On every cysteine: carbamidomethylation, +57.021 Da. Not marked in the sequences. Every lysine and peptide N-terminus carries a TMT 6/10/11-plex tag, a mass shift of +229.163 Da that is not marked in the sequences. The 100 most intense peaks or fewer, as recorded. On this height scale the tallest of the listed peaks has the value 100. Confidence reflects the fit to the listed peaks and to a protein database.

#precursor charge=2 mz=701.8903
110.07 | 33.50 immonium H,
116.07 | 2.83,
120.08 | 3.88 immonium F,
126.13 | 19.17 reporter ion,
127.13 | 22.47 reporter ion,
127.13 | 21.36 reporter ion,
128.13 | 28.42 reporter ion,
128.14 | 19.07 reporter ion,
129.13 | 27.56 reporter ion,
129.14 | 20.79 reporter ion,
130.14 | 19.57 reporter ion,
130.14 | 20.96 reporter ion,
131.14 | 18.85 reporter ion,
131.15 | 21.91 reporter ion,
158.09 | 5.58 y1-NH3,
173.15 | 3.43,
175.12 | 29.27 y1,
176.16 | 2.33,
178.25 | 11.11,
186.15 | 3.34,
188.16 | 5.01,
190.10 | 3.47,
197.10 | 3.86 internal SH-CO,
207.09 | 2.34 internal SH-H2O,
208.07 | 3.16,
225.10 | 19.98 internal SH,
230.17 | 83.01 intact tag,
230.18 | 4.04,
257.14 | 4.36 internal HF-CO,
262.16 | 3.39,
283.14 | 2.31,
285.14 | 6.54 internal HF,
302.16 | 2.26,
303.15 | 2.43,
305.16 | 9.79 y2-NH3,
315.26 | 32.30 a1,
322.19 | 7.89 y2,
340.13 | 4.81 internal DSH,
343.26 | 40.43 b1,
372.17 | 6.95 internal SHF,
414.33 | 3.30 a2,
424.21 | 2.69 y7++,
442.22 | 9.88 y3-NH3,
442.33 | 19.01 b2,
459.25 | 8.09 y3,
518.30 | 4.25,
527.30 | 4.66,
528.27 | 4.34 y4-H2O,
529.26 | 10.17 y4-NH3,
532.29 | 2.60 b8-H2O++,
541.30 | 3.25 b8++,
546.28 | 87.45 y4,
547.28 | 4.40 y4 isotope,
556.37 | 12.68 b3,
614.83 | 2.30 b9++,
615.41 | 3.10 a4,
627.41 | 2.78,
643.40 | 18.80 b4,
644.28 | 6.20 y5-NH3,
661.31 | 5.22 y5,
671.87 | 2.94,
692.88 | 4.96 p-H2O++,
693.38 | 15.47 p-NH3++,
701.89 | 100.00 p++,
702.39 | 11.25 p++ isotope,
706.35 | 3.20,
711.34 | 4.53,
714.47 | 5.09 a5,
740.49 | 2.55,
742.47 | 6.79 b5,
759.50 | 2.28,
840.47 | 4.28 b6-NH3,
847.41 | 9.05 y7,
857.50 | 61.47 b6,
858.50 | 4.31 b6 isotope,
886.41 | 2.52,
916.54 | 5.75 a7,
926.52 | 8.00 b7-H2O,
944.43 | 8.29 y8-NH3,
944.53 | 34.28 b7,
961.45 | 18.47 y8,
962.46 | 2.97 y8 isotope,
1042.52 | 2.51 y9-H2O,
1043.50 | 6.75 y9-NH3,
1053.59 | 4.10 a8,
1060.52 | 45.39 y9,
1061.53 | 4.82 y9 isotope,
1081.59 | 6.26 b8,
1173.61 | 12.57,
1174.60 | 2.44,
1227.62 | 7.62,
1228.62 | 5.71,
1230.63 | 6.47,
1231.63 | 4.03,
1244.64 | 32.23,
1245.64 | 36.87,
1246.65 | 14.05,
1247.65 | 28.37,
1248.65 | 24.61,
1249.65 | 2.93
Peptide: IVNSVDSHFR, 99%
Molecular formula: C59[13C]4H100N17[15N]O18
Calculated monoisotopic mass: 1401.7568 Da
Precursor mass error: +6.6 ppm
Share of listed intensity explained: 81%
Bond coverage: 9 of 9
Protein match: Type I restriction enzyme endonuclease subunit (Dhaf_3955, B8FSI0)
Measured neutral mass: 1401.766 Da
Residues the ladder does not order: none

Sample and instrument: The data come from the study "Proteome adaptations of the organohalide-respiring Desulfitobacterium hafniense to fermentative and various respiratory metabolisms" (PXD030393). The sample was sourced from Desulfitobacterium hafniense DCB-2. The sample: strain: DCB-2; material: cells; extract: OFF-Gel peptide fraction; fraction: 10. Proteins were subjected to digestion with trypsin. The spectra come from Orbitrap Fusion Lumos, and fragmentation was by HCD.